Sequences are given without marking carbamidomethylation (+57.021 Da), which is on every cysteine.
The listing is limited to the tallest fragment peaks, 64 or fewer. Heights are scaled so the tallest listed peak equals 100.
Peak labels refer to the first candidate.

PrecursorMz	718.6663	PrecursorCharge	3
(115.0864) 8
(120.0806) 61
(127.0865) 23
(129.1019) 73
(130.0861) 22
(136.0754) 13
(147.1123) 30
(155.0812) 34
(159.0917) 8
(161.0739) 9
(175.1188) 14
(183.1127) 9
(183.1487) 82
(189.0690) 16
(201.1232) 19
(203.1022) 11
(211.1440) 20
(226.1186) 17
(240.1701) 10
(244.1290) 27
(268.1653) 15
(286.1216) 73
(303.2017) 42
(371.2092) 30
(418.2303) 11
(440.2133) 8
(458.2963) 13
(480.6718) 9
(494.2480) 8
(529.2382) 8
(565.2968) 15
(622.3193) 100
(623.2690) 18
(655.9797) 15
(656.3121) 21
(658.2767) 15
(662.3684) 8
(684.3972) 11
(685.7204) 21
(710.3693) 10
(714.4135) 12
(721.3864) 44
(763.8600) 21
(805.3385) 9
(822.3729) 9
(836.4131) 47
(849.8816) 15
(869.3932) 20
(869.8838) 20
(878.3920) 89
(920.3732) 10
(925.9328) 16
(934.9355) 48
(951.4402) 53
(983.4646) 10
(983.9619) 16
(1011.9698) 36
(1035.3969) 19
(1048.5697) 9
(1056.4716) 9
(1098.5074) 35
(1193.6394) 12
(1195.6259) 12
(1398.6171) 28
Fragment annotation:
y(1) +K 147.1123
y(3) +GV 303.2017
y(4) +D 418.2303
y(5) +F 565.2968
y(6) +G 622.3193
y(7) +V 721.3864
y(8) +D 836.4131
y(9) +D 951.4402
y(10) +F 1098.5074
y(13) +GNE 1398.6171
y(14) 2+ +K 763.8600
y(16) 2+ +GD 849.8816
y(17) 2+ +G 878.3920
y(18) 2+ +L 934.9355
y(19) 2+ +P 983.4646
y(19) 3+ 655.9797
y(20) 2+ +G 1011.9698
b(2) +MG 189.0690
b(3) +P 286.1216
b(11) 1056.4716
y(1)-H2O 129.1019
y(1)-NH3 130.0861
y(17)-H2O 2+ 869.3932
y(17)-NH3 2+ 869.8838
y(18)-H2O 2+ 925.9328
a(2) 161.0739
int. GP-CO 127.0865
int. GP 155.0812
int. PL-CO 183.1487
int. PL 211.1440
int. DK 244.1290
int. GPL 268.1653
int. PLGGD 440.2133
immonium F 120.0806
y(19) 3+ M+1 656.3121
y(19) 2+ M+1 983.9619
Proposed peptide: MGPLGGDKGNEFDDVGFDGVK, probability 0.99
Chemical formula: C93H140N24O33S
Theoretical neutral mass: 2152.9735 Da
Precursor mass error: +1.6 ppm
Matched intensity: 77%
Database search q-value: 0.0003

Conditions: Alkaline extraction (pH 12.5), acid precipitation (pH 4.5), resolubilization at pH 7.2, 3 kDa ultrafiltration; DTT/IAA, S-trap trypsin digestion; nanoLC C18 100-min gradient, Orbitrap Exploris 480 DDA. Sample details: organism: Brassica napus; material: rapeseed protein isolate; extract: alkaline extraction, acid precipitation, soluble at pH 7.2, ultrafiltration 3 kDa. Digestion of the proteins employed trypsin. The measurements used Orbitrap Exploris 480 as the mass spectrometer and HCD for fragmentation.